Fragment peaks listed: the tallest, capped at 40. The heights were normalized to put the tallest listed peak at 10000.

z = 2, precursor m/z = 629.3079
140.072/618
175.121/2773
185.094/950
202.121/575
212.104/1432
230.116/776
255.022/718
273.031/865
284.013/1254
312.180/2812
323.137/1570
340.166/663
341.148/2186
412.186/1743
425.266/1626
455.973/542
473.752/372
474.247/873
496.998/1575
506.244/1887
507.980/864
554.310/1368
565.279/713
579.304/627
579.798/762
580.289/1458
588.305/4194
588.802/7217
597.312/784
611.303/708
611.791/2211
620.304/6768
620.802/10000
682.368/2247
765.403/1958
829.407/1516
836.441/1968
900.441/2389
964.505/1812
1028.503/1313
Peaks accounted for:
175.121 → y1
312.180 → y2
425.266 → y3
554.310 → y4
682.368 → y5
829.407 → y6
900.441 → y7
1028.503 → y8
565.279 → y9^2
230.116 → b2
765.403 → y6-CH4SO
836.441 → y7-CH4SO
964.505 → y8-CH4SO
506.244 → y8-NH3^2
212.104 → b2-H2O
340.166 → b3-H2O
341.148 → b3-NH3
412.186 → b4-NH3
202.121 → a2
597.312 → precursor-CH4SO^2
620.304 → precursor-H2O^2
620.802 → precursor-NH3^2
Candidate: QTQAM[Oxidation]QELHR
Confidence: 99%
Modifications: oxidation on M5 | Molecular formula: C50H84N18O18S | Monoisotopic mass: 1256.5932 Da | Precursor error: +6.4 ppm | Matched intensity: 64% | Neutral mass: 1256.601 Da | Residues whose order the peaks leave open: none

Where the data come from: Sample organism: Homo sapiens. Digestion: trypsin. The fragments were produced by HCD.